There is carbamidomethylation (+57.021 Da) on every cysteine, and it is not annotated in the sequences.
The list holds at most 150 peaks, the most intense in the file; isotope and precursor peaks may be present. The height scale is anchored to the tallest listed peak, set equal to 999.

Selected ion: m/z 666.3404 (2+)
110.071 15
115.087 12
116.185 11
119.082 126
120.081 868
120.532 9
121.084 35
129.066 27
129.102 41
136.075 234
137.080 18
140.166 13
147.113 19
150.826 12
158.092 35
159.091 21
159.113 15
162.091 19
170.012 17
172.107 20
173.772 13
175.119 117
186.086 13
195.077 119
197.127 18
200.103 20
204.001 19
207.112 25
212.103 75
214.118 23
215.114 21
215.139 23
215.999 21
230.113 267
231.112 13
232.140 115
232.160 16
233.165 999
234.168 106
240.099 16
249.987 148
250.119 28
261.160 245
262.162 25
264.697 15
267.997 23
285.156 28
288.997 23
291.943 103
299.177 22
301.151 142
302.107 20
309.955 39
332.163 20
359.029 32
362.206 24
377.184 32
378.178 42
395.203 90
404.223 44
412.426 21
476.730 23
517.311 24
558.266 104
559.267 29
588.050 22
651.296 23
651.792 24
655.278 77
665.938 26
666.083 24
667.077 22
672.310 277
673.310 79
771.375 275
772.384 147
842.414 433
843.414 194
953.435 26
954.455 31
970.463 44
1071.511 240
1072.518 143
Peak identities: 175.119 is y1 +R | 232.140 is y2 +G | 395.203 is y3 +Y | 558.266 is y4 +Y | 672.310 is y5 +N | 771.375 is y6 +V | 842.414 is y7 +A | 970.463 is y8 +Q | 1071.511 is y9 +T | 261.160 is b2 +FI | 362.206 is b3 +T | 158.092 is y1-17 | 215.114 is y2-17 | 378.178 is y3-17 | 655.278 is y5-17 | 953.435 is y8-17 | 233.165 is a2 | 172.107 is internal QA-28 | 197.127 is internal IT-18 | 200.103 is internal QA | 212.103 is internal TQ-18 | 214.118 is internal VN | 215.139 is internal IT | 230.113 is internal TQ | 285.156 is internal AVN | 301.151 is internal TQA | 377.184 is internal VNY | 120.081 is F immonium | 136.075 is Y immonium | 121.084 is F immonium isotope | 137.080 is Y immonium isotope | 234.168 is a2 isotope | 262.162 is b2 isotope | 559.267 is y4 isotope | 673.310 is y5 isotope | 772.384 is y6 isotope | 843.414 is y7 isotope | 1072.518 is y9 isotope
Best match: FITQAVNYYGR (confidence 0.99)
Chemical formula: C62H90N16O17
Precursor mass error: -0.6 ppm
Explained intensity: 81%
Backbone bonds with an ion: 9 of 10
Order taken from the database: F1-I2

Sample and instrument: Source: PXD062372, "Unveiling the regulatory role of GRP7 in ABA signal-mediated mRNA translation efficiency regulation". Species of origin: Arabidopsis thaliana. Sample conditions: material: seedlings, 3 days old; strain: Col-0; genotype: wild type (no FLAG tag); extract: anti-FLAG immunoprecipitate; method: in-gel digest, nanoLC-MS/MS Q Exactive. Enzyme: trypsin. The peptide ions were fragmented by HCD.